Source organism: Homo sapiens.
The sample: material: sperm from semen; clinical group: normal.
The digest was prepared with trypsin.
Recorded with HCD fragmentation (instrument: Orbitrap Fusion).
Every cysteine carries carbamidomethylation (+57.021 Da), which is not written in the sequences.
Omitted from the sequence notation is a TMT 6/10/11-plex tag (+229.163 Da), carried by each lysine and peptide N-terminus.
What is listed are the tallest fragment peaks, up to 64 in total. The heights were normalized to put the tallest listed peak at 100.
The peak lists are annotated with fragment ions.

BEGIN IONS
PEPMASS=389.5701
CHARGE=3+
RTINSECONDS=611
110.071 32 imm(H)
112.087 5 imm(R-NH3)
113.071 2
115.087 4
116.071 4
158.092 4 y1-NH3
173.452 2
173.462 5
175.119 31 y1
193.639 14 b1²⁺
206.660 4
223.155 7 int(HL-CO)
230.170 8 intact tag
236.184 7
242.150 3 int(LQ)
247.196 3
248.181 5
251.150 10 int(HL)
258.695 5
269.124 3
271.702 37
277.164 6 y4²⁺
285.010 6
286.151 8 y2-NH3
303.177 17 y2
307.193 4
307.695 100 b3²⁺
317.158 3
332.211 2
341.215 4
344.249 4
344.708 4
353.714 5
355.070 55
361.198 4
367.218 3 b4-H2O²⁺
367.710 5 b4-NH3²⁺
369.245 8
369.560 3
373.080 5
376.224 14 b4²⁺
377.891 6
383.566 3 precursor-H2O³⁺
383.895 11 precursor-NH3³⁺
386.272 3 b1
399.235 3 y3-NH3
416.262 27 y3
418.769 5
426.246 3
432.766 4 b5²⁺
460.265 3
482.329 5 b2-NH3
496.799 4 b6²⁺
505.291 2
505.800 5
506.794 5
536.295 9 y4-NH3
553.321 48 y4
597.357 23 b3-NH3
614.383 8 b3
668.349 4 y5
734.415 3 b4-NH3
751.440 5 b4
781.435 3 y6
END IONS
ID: RLDHLQR
Estimated confidence: 0.99
Mods: only the fixed ones
Protein match: Immunoglobulin-binding protein 1 (IGBP1, P78318)
Residues: 98-104
Species: Homo sapiens